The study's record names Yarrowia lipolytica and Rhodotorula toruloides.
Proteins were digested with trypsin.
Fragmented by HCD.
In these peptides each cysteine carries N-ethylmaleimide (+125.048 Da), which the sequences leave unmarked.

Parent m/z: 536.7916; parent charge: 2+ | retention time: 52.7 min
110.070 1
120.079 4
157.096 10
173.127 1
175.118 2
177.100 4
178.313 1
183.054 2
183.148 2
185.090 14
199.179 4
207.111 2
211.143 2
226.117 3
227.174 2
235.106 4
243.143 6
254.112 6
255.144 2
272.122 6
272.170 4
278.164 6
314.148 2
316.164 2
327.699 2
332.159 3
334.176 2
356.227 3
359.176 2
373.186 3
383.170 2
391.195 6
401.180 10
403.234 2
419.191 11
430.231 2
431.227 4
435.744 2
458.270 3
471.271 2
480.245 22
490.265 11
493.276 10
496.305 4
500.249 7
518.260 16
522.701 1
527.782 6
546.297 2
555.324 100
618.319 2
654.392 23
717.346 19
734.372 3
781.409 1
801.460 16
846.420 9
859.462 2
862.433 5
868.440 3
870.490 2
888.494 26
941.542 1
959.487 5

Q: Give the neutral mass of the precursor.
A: 1071.569 Da, obtained as 2 × (m/z − 1.00728).

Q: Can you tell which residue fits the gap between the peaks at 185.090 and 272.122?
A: Subtraction gives 87.032, which matches the residue mass of serine (S) (87.032).

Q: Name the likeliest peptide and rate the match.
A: SPSFVPSVPR
Probability correct: 99%

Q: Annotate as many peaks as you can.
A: imm(F) at 120.079; a2+ at 157.096; y1+ at 175.118; b2+ at 185.090; int SF-CO at 207.111; int SF at 235.106; b3-H2O+ at 254.112; y2-NH3+ at 255.144; b3+ at 272.122; y2+ at 272.170; y5++ at 278.164; int PSF-H2O at 314.148; int SFV-H2O at 316.164; y6++ at 327.699; int PSF at 332.159; int SFV at 334.176; a4+ at 391.195; b4-H2O+ at 401.180; b4+ at 419.191; int PSFV at 431.227; y8-H2O++ at 435.744; y4+ at 458.270; a5+ at 490.265; y9++ at 493.276; b5-H2O+ at 500.249; b5+ at 518.260; precursor-H2O++ at 527.782; y5+ at 555.324; y6+ at 654.392; y7+ at 801.460; y8-H2O+ at 870.490; y8+ at 888.494